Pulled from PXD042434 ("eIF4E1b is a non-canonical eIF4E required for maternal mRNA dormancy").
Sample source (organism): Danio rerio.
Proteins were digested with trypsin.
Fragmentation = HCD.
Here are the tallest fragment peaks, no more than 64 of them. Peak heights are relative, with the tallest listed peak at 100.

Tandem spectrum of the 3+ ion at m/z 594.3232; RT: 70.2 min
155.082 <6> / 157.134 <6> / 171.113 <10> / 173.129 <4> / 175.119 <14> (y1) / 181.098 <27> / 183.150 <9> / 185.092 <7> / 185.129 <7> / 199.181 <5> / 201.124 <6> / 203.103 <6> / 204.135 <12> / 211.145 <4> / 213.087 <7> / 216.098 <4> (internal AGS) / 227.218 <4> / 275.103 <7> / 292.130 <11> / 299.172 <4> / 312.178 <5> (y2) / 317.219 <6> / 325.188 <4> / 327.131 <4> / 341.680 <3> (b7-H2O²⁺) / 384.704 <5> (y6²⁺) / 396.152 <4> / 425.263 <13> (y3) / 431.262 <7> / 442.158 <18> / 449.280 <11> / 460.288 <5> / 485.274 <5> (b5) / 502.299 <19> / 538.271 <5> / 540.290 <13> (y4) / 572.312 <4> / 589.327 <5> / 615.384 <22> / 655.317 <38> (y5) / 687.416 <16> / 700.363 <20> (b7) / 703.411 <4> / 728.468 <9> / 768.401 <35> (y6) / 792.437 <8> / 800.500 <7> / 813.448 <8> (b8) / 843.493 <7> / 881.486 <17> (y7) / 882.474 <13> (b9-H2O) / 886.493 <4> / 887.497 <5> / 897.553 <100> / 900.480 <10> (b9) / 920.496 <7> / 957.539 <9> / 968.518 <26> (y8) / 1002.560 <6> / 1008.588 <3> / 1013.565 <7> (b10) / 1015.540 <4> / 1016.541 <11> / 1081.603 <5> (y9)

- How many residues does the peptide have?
  It has 16 residues.

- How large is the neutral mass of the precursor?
  Multiplying (m/z − 1.00728) by 3 gives a neutral mass of 1779.948 Da.

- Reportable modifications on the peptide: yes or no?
  No, none to report.

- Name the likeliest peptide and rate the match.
    KLDAGSQLSLIDDLHR, almost certain, 99%
Likely interfering peptide: YQPLNIATIR/2 at m/z 594.84, with b2 (292.130) | y4 (460.288) | y6 (687.416) | y7 (800.500) | y8 (897.553)